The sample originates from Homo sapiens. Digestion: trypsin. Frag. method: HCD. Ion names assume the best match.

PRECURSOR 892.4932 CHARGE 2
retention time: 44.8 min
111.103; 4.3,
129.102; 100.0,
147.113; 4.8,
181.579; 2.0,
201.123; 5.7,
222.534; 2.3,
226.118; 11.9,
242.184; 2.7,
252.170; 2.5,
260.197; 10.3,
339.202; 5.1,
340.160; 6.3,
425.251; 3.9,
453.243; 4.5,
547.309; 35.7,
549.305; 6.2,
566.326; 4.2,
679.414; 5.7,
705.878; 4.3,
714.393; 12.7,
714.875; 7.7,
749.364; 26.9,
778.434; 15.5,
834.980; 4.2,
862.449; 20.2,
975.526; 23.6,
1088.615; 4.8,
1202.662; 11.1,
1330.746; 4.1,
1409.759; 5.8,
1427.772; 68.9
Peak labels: 147.113 = y1 +K | 260.197 = y2 +L | 547.309 = y5 +TGE | 749.364 = y7 +SD | 862.449 = y8 +I | 975.526 = y9 +L | 1088.615 = y10 +L | 1202.662 = y11 +N | 1330.746 = y12 +Q | 1427.772 = y13 +P | 714.393 = y13++ | 778.434 = y14++ +K | 834.980 = y15++ +L | 129.102 = y1-H2O | 242.184 = y2-H2O | 1409.759 = y13-H2O | 705.878 = y13-NH3++ | 339.202 = b3-H2O | 201.123 = a2 | 226.118 = int PQ | 340.160 = int PQN | 453.243 = int PQNL | 566.326 = int PQNLL | 679.414 = int PQNLLI
Top hit: DLKPQNLLISDTGELK, 99%
Modifications: none; Monoisotopic mass: 1782.9727 Da; Mass error: -0.5 ppm; Share of listed intensity explained: 93%; Protein: Cyclin-dependent kinase 14 (CDK14, O94921); Location: 256-271; Protein's organism: Homo sapiens; Observed mass: 1782.972 Da; Order not fixed by the main ion series: S10-D11, T12-E14